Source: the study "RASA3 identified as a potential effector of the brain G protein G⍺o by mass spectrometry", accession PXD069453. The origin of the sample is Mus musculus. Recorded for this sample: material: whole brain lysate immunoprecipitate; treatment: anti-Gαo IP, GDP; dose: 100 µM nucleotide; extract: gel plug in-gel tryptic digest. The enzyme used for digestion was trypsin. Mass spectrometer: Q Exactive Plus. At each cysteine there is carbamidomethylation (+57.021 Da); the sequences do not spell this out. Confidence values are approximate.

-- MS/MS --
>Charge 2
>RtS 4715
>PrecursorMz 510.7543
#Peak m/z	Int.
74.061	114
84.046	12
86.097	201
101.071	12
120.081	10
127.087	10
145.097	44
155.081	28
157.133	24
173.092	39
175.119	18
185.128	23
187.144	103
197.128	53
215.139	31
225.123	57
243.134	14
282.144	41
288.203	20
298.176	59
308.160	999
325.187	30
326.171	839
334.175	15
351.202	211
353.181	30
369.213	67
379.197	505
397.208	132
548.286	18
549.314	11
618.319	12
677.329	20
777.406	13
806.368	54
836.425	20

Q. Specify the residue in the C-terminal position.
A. R (arginine).

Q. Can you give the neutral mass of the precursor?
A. 1019.494 Da, found by subtracting 1.00728 from the m/z and multiplying the difference by 2.

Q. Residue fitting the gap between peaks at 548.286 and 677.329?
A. The gap is 129.043, which matches glutamate (E), residue mass 129.043.

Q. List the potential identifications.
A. TLEEMELR (confidence 0.99)

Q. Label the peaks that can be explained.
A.
74.061 → a1
86.097 → imm(L/I)
175.119 → y1
187.144 → a2
197.128 → b2-H2O
215.139 → b2
288.203 → y2
326.171 → b3-H2O
548.286 → y4
677.329 → y5
806.368 → y6

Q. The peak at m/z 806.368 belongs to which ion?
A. The ion y6 gives the peak at m/z 806.368; it corresponds to the last 6 residues (EEMELR), charge 1+.

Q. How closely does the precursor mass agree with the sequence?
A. Theoretical m/z 510.7551; mass error -1.7 ppm.

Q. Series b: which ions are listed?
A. b2.